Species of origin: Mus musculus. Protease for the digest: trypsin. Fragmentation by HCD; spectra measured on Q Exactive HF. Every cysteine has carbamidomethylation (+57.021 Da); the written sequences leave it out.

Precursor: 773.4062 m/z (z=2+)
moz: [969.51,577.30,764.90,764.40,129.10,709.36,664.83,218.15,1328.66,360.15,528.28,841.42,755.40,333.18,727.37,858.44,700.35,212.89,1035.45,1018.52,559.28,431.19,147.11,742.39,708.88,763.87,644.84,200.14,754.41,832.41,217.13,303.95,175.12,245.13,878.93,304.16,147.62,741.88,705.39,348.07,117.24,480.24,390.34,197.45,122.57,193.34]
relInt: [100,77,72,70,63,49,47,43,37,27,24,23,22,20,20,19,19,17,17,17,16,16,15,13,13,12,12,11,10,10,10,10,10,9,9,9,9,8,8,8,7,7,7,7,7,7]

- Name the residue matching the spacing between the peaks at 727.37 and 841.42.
  The difference is 114.05, which corresponds to asparagine (N), residue mass 114.04.

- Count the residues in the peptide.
  The peptide has 13 residues.

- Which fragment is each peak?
  129.10: y1-H2O
147.11: y1
200.14: y2-H2O
217.13: internal-PF-CO
218.15: y2
245.13: internal-PF
333.18: y3
360.15: internal-PFD
431.19: internal-PFDA
528.28: b4
559.28: y5-H2O
577.30: y5
664.83: b11++
700.35: b12++
705.39: y6
708.88: y12++
709.36: b6-H2O
727.37: b6
764.40: p-H2O++
764.90: p-NH3++
841.42: b7
969.51: b8
1018.52: y9
1328.66: b11

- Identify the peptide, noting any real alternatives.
  ERIEAQNKPFDAK 99%

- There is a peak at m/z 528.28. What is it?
  m/z 528.28 is due to b4, that is, the first 4 residues (ERIE), charge 1+.

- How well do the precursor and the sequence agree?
  Calculated m/z 773.4046 implies an error of +2.0 ppm.